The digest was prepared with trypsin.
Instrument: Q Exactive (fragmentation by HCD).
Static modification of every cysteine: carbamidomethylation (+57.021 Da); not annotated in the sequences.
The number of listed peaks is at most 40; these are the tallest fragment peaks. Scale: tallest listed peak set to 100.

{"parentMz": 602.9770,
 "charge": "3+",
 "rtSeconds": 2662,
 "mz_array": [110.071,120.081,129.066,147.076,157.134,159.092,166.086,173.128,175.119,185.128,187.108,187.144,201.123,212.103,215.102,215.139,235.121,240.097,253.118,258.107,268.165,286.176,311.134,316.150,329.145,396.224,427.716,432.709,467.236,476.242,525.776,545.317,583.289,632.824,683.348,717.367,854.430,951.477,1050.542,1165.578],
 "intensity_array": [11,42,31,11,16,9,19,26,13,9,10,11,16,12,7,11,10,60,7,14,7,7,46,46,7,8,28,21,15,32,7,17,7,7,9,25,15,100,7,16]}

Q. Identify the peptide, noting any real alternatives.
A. EQAITVDVPHGDAWLR
Assignment confidence: 99%

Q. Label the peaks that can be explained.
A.
110.071	Imm-H
157.134	AI-CO internal
159.092	Imm-W
173.128	TV-CO internal
175.119	y1
185.128	AI internal
187.108	VD-CO internal
187.144	IT-CO internal
201.123	TV internal
215.102	VD internal
215.139	IT internal
235.121	PH internal
240.097	b2-H2O
258.107	b2
268.165	AIT-H2O internal
286.176	AIT internal
311.134	b3-H2O
316.150	TVD internal
329.145	b3
427.716	y7++
467.236	y8-H2O++
476.242	y8++
525.776	y9++
545.317	y4
583.289	y10++
632.824	y11++
683.348	y12++
717.367	y6
854.430	y7
951.477	y8
1050.542	y9
1165.578	y10

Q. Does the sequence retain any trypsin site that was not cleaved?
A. Missed sites: 0.

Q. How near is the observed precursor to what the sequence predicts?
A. By calculation the m/z is 602.9760, which means an error of +1.7 ppm.